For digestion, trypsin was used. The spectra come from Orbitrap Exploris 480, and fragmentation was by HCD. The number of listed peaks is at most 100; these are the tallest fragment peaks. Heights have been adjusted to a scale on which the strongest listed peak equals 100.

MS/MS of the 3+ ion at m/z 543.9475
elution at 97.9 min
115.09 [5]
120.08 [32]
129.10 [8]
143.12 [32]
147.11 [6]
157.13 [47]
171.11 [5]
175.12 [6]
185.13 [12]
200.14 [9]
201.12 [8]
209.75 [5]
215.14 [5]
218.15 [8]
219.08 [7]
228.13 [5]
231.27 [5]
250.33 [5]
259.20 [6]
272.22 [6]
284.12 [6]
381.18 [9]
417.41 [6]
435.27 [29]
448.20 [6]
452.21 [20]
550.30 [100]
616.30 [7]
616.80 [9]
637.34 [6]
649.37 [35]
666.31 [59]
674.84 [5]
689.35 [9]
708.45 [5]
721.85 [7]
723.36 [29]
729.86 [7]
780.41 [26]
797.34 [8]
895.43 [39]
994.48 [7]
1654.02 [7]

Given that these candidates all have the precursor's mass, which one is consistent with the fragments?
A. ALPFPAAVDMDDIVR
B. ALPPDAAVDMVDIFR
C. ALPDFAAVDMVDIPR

Answer: B

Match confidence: high, 99%
Labelled peaks: 120.08 is imm F, 143.12 is internal-AV-CO, 157.13 is a2, 171.11 is internal-AV, 175.12 is y1, 185.13 is b2, 284.12 is internal-PDA, 381.18 is internal-PPDA, 435.27 is y3, 452.21 is internal-PPDAA, 550.30 is y4, 649.37 is y5, 674.84 is y12++, 723.36 is y13++, 780.41 is y6, 895.43 is y7